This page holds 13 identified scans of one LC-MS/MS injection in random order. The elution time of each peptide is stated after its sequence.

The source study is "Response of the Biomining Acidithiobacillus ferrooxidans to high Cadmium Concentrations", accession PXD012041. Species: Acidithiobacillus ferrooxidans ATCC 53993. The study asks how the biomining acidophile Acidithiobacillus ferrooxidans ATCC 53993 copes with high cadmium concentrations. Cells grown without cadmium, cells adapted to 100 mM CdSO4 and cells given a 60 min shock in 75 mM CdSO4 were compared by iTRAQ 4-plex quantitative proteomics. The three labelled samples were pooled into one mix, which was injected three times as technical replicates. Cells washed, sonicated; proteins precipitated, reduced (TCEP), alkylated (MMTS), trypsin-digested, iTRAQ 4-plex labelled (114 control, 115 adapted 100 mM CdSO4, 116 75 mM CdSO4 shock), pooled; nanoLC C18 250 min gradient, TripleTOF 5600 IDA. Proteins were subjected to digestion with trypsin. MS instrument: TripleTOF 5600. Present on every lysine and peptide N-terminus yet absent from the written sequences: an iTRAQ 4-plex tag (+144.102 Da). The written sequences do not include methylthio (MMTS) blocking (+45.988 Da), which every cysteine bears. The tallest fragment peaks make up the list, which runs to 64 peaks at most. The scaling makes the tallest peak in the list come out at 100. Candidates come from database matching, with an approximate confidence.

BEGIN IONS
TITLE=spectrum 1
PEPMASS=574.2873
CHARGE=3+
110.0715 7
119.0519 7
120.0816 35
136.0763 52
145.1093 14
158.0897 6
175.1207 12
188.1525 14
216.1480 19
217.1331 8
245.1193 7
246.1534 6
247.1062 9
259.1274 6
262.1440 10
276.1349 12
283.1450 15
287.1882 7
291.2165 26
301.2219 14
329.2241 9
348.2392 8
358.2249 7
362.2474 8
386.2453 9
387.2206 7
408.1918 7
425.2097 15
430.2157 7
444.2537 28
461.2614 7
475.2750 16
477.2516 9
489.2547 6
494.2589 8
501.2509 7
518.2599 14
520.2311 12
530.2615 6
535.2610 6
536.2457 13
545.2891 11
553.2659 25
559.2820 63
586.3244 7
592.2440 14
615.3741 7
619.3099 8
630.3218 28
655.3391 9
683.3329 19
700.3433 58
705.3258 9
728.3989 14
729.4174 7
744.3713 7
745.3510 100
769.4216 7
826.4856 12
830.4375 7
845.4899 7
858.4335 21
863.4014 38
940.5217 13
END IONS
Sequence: ALDDADLYFQYSR
Chance of being right: 90%
Annotated peaks:
- Imm-F, 120.0816
- Imm-Y, 136.0763
- tag ion, 145.1093
- y1-NH3, 158.0897
- y1, 175.1207
- a1, 188.1525
- b1, 216.1480
- int FQ, 276.1349
- b2, 329.2241
- y3-NH3, 408.1918
- y3, 425.2097
- b3, 444.2537
- y4-H2O, 535.2610
- y4-NH3, 536.2457
- y4, 553.2659
- b4, 559.2820
- b5, 630.3218
- y5, 700.3433
- b6, 745.3510
- a7, 830.4375
- b7, 858.4335
- y6, 863.4014
RT: 102.8 min

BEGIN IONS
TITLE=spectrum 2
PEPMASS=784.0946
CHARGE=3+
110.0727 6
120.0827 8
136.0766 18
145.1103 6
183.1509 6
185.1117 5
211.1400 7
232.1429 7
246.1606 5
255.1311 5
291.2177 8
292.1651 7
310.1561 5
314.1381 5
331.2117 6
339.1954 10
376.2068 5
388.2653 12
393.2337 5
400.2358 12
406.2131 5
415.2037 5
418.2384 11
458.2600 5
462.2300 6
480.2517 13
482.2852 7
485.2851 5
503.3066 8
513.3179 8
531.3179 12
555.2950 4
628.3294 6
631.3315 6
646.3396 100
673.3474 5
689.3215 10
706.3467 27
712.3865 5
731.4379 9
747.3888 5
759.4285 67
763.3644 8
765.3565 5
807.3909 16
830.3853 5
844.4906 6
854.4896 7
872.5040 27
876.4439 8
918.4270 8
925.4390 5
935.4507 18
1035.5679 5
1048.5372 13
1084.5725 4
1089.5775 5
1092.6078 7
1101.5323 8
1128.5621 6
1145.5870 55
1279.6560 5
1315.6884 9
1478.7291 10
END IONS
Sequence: SVSLDLIYGLPLQTPESFAR
Chance of being right: 99%
Annotated peaks:
- Imm-F, 120.0827
- Imm-Y, 136.0766
- b1, 232.1429
- b2, 331.2117
- b3-H2O, 400.2358
- b3, 418.2384
- y4, 480.2517
- b4-H2O, 513.3179
- b4, 531.3179
- b5-H2O, 628.3294
- b5, 646.3396
- y6-NH3, 689.3215
- y6, 706.3467
- a6, 731.4379
- b6, 759.4285
- y7, 807.3909
- b7-H2O, 854.4896
- b7, 872.5040
- y8-NH3, 918.4270
- y8, 935.4507
- b8, 1035.5679
- y9, 1048.5372
- b9, 1092.6078
- y10-NH3, 1128.5621
- y10, 1145.5870
- y12, 1315.6884
- y13, 1478.7291
RT: 167.3 min

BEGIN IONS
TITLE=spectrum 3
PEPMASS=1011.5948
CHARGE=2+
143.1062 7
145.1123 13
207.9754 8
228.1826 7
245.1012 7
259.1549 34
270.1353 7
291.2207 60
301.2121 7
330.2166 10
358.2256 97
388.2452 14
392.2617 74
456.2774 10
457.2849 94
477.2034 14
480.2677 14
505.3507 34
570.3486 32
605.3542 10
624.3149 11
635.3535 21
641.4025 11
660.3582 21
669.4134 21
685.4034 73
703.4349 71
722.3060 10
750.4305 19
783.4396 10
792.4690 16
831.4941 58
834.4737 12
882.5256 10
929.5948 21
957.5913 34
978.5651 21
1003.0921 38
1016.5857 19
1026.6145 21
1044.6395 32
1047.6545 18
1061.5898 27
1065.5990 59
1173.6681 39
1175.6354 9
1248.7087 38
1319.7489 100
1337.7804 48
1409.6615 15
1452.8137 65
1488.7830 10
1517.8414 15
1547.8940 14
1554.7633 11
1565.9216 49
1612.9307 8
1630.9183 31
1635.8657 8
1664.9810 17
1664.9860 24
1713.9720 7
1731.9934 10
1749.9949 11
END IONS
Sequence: NVVLDKSFGAPTITK
Chance of being right: 99%
Annotated peaks:
- b1, 259.1549
- b2, 358.2256
- y2, 392.2617
- b3, 457.2849
- y3, 505.3507
- y10^2, 669.4134
- b5, 685.4034
- y5, 703.4349
- b12-H2O^2, 750.4305
- y7, 831.4941
- y14^2, 882.5256
- a6, 929.5948
- b6, 957.5913
- y8, 978.5651
- p-NH3^2, 1003.0921
- b7-H2O, 1026.6145
- b7, 1044.6395
- y9, 1065.5990
- b8-H2O, 1173.6681
- b9, 1248.7087
- b10, 1319.7489
- y10, 1337.7804
- y11, 1452.8137
- b12, 1517.8414
- y12-H2O, 1547.8940
- y12, 1565.9216
- b13-H2O, 1612.9307
- b13, 1630.9183
- y13, 1664.9810
- b14-H2O, 1713.9720
- b14, 1731.9934
RT: 90.6 min

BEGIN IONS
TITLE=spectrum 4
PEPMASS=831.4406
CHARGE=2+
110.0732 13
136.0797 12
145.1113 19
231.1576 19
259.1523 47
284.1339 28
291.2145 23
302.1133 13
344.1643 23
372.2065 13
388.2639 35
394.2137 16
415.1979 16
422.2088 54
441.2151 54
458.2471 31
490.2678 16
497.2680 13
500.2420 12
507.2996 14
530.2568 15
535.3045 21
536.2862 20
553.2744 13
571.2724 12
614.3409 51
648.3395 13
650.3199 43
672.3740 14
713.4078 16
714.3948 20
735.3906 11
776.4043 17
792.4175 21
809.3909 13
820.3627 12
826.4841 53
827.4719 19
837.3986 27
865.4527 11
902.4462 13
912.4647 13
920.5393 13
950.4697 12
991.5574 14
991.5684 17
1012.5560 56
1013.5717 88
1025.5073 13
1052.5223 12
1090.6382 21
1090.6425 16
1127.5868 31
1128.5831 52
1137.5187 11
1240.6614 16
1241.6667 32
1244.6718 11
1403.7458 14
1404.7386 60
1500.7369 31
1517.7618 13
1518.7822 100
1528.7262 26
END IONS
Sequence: NYIDWLVGVPWR
Chance of being right: 99%
Annotated peaks:
- a1, 231.1576
- b1, 259.1523
- y2-NH3, 344.1643
- a2, 394.2137
- b2, 422.2088
- y3-NH3, 441.2151
- y3, 458.2471
- a3, 507.2996
- b3, 535.3045
- y5, 614.3409
- b4, 650.3199
- y6, 713.4078
- y7, 826.4841
- y8, 1012.5560
- y9, 1127.5868
- y10, 1240.6614
- y11, 1403.7458
RT: 165.1 min

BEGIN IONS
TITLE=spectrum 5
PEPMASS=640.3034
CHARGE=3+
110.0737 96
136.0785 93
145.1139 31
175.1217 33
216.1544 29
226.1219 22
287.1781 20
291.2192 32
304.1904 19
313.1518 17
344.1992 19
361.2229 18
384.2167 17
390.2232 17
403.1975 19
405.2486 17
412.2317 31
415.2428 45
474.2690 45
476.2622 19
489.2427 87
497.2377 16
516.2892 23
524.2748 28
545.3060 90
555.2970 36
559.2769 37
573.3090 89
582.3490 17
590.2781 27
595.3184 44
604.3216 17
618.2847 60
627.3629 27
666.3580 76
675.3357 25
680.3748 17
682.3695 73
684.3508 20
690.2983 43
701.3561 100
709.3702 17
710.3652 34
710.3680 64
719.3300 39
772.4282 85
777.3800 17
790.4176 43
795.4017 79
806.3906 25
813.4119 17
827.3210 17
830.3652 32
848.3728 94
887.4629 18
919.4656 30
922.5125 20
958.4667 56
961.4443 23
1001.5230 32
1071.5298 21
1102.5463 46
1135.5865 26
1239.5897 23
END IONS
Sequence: ATGDETELYEAAYSVR
Chance of being right: 99%
Annotated peaks:
- Imm-Y, 136.0785
- y1, 175.1217
- y3-NH3, 344.1992
- y3, 361.2229
- b4, 489.2427
- y4, 524.2748
- y5, 595.3184
- b5, 618.2847
- y6, 666.3580
- b6, 719.3300
- y7-H2O, 777.3800
- y7, 795.4017
- b7-H2O, 830.3652
- b7, 848.3728
- y8, 958.4667
- b8, 961.4443
- y9, 1071.5298
RT: 88.2 min

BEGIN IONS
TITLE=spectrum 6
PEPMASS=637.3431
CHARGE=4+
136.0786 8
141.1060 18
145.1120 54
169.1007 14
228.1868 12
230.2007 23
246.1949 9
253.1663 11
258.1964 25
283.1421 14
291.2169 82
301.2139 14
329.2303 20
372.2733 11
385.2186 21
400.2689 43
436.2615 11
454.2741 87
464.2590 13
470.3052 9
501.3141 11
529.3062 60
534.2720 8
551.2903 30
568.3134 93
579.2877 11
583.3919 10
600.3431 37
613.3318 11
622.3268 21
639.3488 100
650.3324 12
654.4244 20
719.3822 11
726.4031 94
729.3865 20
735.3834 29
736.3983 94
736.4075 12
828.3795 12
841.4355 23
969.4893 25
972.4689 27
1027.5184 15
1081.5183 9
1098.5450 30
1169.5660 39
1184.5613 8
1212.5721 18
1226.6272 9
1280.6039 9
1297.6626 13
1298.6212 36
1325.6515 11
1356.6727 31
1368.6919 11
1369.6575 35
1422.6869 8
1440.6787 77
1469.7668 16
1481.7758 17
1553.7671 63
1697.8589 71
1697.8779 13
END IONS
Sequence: IAAEAEQDLRDLLDIPANYK
Chance of being right: 99%
Annotated peaks:
- Imm-Y, 136.0786
- a1, 230.2007
- b1, 258.1964
- y1, 291.2169
- b2, 329.2303
- a3, 372.2733
- int DLR, 385.2186
- b3, 400.2689
- y2-H2O, 436.2615
- y2, 454.2741
- a4, 501.3141
- b4, 529.3062
- y3-NH3, 551.2903
- y3, 568.3134
- b5, 600.3431
- y4-NH3, 622.3268
- y4, 639.3488
- y5-NH3, 719.3822
- b6, 729.3865
- b12^2, 735.3834
- y5, 736.4075
- b8, 972.4689
- b11, 1356.6727
- b12, 1469.7668
- b14, 1697.8779
RT: 170.0 min

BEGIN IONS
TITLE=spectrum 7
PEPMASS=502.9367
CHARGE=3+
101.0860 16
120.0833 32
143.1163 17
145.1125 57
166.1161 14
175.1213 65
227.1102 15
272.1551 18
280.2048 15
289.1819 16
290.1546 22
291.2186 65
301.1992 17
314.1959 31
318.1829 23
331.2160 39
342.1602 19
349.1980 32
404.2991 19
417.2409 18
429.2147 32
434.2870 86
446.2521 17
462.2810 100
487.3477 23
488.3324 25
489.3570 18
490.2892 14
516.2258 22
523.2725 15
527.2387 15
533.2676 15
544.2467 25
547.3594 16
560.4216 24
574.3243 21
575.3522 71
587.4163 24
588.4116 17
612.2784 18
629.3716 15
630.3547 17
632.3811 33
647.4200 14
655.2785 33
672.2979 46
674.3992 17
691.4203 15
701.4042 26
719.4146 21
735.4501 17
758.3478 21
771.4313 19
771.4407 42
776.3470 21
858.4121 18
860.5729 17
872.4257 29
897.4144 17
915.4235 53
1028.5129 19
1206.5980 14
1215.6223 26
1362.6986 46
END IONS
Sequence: FGLLGSVQDDRR
Chance of being right: 99%
Annotated peaks:
- Imm-F, 120.0833
- y2^2, 166.1161
- y1, 175.1213
- y2-NH3, 314.1959
- y2, 331.2160
- b2, 349.1980
- y3-NH3, 429.2147
- a3, 434.2870
- y3, 446.2521
- b3, 462.2810
- y9^2, 523.2725
- y4-NH3, 544.2467
- b5, 632.3811
- y5-NH3, 672.2979
- a6, 691.4203
- b6-H2O, 701.4042
- b6, 719.4146
- y7-NH3, 858.4121
- y8-NH3, 915.4235
- y9-NH3, 1028.5129
- y11, 1215.6223
RT: 77.1 min

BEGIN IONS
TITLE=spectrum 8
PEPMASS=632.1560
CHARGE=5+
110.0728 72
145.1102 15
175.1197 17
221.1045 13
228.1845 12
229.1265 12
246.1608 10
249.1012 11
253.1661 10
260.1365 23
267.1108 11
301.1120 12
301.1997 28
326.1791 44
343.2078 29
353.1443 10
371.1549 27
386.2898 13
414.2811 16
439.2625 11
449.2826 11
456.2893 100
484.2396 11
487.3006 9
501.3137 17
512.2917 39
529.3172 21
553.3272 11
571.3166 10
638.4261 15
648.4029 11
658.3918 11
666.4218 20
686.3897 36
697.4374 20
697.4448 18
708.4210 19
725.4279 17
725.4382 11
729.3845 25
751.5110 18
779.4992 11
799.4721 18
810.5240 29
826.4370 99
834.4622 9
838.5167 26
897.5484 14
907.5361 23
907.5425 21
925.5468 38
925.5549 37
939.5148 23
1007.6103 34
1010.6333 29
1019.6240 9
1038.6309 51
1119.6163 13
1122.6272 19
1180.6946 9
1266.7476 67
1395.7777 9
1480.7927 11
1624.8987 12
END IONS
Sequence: DLRPVISLLDEHGQDLKLPGTDLPAR
Chance of being right: 99%
Annotated peaks:
- Imm-H, 110.0728
- tag ion, 145.1102
- y1, 175.1197
- y2-NH3, 229.1265
- b1, 260.1365
- int GQD, 301.1120
- y3-NH3, 326.1791
- y3, 343.2078
- int PGTD, 371.1549
- y4-NH3, 439.2625
- y4, 456.2893
- int PGTDL, 484.2396
- a3, 501.3137
- b3-NH3, 512.2917
- b3, 529.3172
- y5, 571.3166
- a5, 697.4448
- b5-NH3, 708.4210
- b5, 725.4382
- y7, 729.3845
- a6, 810.5240
- y8, 826.4370
- b6, 838.5167
- b7-H2O, 907.5425
- b7, 925.5549
- y9, 939.5148
- b8, 1038.6309
- b10, 1266.7476
- b11, 1395.7777
- y14, 1624.8987
RT: 139.6 min

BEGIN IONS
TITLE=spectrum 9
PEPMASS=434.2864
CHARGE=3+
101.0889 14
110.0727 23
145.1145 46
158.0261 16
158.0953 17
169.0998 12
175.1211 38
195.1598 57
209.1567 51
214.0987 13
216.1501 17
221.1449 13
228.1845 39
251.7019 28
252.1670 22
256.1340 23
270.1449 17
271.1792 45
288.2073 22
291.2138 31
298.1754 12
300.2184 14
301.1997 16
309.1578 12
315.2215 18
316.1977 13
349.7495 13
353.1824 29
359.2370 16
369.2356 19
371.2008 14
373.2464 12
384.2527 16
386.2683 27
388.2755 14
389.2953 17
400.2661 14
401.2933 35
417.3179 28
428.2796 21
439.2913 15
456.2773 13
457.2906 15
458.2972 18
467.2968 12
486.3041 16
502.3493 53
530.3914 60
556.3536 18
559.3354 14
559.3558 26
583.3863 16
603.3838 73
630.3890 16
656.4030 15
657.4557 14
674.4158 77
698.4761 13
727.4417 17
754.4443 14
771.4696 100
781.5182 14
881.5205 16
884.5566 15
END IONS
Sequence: KLPATTLLR
Chance of being right: 99%
Annotated peaks:
- y1-NH3, 158.0953
- y1, 175.1211
- b1^2, 209.1567
- int PAT, 270.1449
- y2-NH3, 271.1792
- y2, 288.2073
- b4^2, 349.7495
- b5^2, 400.2661
- y3, 401.2933
- p-H2O^3, 428.2796
- b2, 530.3914
- y5, 603.3838
- y6-H2O, 656.4030
- y6, 674.4158
- b4, 698.4761
- y7-NH3, 754.4443
- y7, 771.4696
- b5-H2O, 781.5182
- y8, 884.5566
RT: 68.0 min

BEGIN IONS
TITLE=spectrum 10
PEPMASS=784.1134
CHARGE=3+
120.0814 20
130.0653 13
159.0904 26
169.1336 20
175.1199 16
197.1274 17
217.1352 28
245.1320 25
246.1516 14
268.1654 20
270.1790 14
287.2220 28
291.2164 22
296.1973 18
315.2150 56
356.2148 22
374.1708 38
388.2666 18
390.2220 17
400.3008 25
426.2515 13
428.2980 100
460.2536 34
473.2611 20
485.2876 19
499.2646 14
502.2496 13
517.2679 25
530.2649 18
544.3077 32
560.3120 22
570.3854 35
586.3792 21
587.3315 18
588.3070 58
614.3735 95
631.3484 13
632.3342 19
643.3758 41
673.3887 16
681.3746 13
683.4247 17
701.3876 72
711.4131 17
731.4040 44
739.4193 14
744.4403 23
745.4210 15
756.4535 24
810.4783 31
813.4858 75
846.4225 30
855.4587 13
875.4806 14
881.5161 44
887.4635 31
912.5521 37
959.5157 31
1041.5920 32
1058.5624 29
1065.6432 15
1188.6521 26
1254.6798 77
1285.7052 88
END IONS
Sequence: GIIWPVALAPFEVGIVAINAR
Chance of being right: 99%
Annotated peaks:
- Imm-F, 120.0814
- Imm-W, 159.0904
- y1, 175.1199
- y2, 246.1516
- int VGI, 270.1790
- a2, 287.2220
- b2, 315.2150
- a3, 400.3008
- b3, 428.2980
- y5, 544.3077
- a4, 586.3792
- b4, 614.3735
- y6, 643.3758
- a5, 683.4247
- b5, 711.4131
- y7, 756.4535
- b6, 810.4783
- y8, 813.4858
- b7, 881.5161
- y9, 912.5521
- y10, 1041.5920
- b9, 1065.6432
- y11, 1188.6521
- y12, 1285.7052
RT: 190.4 min

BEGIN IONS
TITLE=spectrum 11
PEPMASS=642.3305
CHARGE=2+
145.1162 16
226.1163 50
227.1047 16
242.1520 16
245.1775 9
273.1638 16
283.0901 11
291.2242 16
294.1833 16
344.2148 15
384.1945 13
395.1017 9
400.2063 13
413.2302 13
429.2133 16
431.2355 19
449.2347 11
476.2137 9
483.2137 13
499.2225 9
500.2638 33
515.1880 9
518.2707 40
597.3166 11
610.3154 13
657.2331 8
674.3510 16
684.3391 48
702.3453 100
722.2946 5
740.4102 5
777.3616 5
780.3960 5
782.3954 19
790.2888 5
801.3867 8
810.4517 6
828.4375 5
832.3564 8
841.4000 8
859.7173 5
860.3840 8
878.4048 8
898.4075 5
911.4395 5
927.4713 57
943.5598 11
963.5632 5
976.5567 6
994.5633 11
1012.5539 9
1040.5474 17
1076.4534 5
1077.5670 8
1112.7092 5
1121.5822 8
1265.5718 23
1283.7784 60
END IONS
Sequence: QASSPSPQLQP
Chance of being right: 99%
Annotated peaks:
- y2-H2O, 226.1163
- y2-NH3, 227.1047
- a1, 245.1775
- b1, 273.1638
- b3-H2O, 413.2302
- b3, 431.2355
- b4-H2O, 500.2638
- b4, 518.2707
- b5-H2O, 597.3166
- b6-H2O, 684.3391
- b6, 702.3453
- b7-NH3, 782.3954
- b8, 927.4713
- a9, 1012.5539
- b9, 1040.5474
RT: 48.5 min

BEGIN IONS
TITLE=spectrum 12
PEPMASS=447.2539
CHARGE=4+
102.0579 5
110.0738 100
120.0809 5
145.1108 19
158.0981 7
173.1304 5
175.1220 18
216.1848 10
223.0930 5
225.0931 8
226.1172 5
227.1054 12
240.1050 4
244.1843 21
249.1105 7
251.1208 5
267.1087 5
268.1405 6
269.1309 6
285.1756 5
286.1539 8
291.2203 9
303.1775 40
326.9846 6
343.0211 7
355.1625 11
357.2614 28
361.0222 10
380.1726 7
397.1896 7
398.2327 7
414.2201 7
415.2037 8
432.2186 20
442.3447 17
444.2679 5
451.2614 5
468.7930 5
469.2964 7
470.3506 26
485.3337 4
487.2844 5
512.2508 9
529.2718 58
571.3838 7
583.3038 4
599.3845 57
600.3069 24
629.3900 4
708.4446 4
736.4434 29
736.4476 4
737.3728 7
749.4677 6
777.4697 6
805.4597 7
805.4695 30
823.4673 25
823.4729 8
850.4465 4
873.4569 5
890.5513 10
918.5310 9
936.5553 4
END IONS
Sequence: VLLEHSLLHAPEQR
Chance of being right: 99%
Annotated peaks:
- Imm-H, 110.0738
- tag ion, 145.1108
- y1, 175.1220
- a1, 216.1848
- int EH, 267.1087
- y2-NH3, 286.1539
- y2, 303.1775
- int PEQ, 355.1625
- b2, 357.2614
- y3, 432.2186
- a3, 442.3447
- b7^2, 468.7930
- b3, 470.3506
- y4-NH3, 512.2508
- y4, 529.2718
- b4, 599.3845
- y5, 600.3069
- b5, 736.4476
- y6, 737.3728
- b6-H2O, 805.4695
- b6, 823.4729
- y7, 850.4465
- b7, 936.5553
RT: 78.0 min

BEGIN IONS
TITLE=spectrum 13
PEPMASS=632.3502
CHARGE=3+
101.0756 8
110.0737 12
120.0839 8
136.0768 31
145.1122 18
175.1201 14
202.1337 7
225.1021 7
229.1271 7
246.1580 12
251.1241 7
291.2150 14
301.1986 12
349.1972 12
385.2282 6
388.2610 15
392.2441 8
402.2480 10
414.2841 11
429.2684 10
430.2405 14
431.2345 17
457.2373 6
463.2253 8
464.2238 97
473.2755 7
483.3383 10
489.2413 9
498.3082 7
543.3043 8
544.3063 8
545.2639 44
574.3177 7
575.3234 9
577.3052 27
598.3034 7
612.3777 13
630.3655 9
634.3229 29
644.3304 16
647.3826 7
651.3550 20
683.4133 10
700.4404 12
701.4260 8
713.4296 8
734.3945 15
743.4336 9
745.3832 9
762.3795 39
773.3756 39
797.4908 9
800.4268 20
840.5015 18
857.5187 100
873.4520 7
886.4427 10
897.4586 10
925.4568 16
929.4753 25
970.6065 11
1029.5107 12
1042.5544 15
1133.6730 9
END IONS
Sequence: GFDIGQYIPIKEAR
Chance of being right: 99%
Annotated peaks:
- Imm-Y, 136.0768
- y1, 175.1201
- b1, 202.1337
- y2-NH3, 229.1271
- y2, 246.1580
- b2, 349.1972
- int KE, 402.2480
- y6^2, 429.2684
- b3, 464.2238
- int PIK, 483.3383
- b4, 577.3052
- int PIKE, 612.3777
- y4-NH3, 630.3655
- b5, 634.3229
- y4, 647.3826
- y10-NH3^2, 651.3550
- int PIKEA, 683.4133
- a6, 734.3945
- b6, 762.3795
- y6-NH3, 840.5015
- y6, 857.5187
- a7, 897.4586
- b7, 925.4568
- y7, 970.6065
- y8, 1133.6730
RT: 117.1 min